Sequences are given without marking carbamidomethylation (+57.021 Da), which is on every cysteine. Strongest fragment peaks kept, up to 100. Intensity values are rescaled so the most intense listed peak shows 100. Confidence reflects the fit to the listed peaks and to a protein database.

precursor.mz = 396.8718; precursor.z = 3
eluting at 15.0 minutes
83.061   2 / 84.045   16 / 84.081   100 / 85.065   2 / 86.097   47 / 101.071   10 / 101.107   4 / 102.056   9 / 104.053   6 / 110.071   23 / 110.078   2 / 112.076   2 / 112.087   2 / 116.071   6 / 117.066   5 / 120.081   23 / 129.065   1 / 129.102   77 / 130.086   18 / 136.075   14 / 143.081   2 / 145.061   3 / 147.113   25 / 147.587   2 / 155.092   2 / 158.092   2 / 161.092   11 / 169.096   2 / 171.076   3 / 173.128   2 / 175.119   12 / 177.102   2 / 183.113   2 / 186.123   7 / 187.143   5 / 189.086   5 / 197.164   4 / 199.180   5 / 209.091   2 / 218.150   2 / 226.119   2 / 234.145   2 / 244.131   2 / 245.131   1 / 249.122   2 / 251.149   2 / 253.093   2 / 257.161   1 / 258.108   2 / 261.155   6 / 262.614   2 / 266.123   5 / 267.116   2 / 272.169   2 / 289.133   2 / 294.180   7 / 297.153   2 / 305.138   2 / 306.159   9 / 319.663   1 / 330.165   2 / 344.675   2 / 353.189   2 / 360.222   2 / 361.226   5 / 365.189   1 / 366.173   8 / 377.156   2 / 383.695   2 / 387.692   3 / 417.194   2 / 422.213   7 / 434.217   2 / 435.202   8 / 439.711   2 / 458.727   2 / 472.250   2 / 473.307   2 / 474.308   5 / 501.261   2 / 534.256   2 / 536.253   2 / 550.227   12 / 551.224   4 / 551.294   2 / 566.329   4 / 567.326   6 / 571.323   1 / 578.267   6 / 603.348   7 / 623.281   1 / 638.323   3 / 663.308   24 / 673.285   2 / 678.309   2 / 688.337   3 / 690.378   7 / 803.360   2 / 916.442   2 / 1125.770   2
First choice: SGKLDHQEFK (prob. 99%)
Calculated mass: 1187.5935 Da; Precursor error: +0.1 ppm; Share of listed intensity explained: 59%; Cleavages seen: 9 of 9; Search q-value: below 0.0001; Protein match: SPTA (MEDL_68699, A0A8S3VPR9); Position in protein: 383-392; Taxon: Mytilus edulis; Neutral mass: 1187.594 Da; Residues whose order the peaks leave open: none
Peak assignments: 84.081 imm. K-NH3 | 129.102 y1-H2O | 86.097 imm. L/I | 147.113 y1 | 110.071 imm. H | 120.081 imm. F | 130.086 y1-NH3 | 84.045 imm. E-H2O | 101.071 imm. Q | 102.056 imm. E | 366.173 internal-LDH | 294.180 y2 | 117.066 a2 | 101.107 imm. K | 688.337 y5 | 145.061 b2 | 638.323 b6 | 458.727 y7++ | 551.294 y9++ | 916.442 y7 | 383.695 b7++ | 803.360 y6 | 344.675 y5++ | 501.261 b5 | 534.256 y4-NH3 | 319.663 b6++

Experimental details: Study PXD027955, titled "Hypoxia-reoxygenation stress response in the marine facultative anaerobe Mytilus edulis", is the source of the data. The specimen is from Mytilus edulis. Sample conditions: material: digestive gland mitochondria; extract: phosphoprotein enrichment; treatment: hypoxia-reoxygenation (10 min anoxia, 15 min reoxygenation). Protease for the digest: trypsin. Run on Q Exactive.